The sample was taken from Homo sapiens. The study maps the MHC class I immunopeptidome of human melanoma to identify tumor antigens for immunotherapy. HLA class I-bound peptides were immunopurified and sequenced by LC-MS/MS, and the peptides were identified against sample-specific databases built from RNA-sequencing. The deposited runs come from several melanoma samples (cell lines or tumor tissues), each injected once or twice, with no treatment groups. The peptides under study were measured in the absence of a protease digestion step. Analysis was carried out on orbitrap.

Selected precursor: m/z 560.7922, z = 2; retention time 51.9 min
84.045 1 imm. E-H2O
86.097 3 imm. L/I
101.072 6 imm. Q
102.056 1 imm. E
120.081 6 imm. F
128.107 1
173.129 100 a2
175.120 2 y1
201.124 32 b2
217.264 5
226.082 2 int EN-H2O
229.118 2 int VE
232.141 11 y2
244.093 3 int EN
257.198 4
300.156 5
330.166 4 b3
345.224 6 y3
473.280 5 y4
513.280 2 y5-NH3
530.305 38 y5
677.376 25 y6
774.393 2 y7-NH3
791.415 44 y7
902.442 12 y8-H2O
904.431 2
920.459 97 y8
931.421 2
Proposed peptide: TVENFGQLGR
Estimated probability: 99%
Formula: C48H77N15O16
Error: +2.3 ppm
Matched intensity: 96%
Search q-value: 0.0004
Protein match: Nucleolar pre-ribosomal-associated protein 1 (URB1, O60287)
Organism: Homo sapiens
Neutral mass: 1119.570 Da
Order taken from the database: T1-V2